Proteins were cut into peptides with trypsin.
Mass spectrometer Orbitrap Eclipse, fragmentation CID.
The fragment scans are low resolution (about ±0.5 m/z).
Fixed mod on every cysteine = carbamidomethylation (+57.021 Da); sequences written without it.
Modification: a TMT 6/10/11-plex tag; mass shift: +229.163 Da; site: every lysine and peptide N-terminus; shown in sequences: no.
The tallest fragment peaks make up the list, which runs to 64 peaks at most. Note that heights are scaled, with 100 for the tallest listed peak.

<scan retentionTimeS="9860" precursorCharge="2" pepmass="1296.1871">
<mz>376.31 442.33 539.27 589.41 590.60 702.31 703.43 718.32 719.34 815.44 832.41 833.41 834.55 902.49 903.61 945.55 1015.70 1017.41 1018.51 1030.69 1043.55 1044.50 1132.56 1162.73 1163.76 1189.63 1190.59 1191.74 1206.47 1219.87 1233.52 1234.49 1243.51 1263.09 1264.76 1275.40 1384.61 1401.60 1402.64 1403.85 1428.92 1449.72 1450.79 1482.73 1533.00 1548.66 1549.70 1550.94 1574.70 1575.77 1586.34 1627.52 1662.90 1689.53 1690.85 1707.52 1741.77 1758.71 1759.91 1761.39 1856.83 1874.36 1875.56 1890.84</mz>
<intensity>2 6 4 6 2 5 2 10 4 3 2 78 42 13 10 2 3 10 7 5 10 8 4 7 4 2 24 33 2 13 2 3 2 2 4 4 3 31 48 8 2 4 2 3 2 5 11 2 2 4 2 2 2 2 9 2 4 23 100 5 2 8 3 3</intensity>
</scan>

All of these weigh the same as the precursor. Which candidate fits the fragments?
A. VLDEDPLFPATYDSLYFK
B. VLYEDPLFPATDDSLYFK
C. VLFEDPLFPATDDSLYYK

Answer: C

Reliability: almost certain
Fragment annotation: 376.31 -> y1, 442.33 -> b2, 539.27 -> y2, 589.41 -> b3, 590.60 -> b3 isotope, 702.31 -> y3, 703.43 -> y3 isotope, 718.32 -> b4, 719.34 -> b4 isotope, 833.41 -> b5, 834.55 -> b5 isotope, 902.49 -> y5, 903.61 -> y5 isotope, 1017.41 -> y6, 1018.51 -> y6 isotope, 1043.55 -> b7, 1044.50 -> b7 isotope, 1132.56 -> y7, 1162.73 -> a8, 1190.59 -> b8, 1233.52 -> y8, 1384.61 -> y10-NH3, 1401.60 -> y10, 1548.66 -> y11, 1574.70 -> b12, 1741.77 -> y13-NH3, 1758.71 -> y13, 1856.83 -> y14-NH3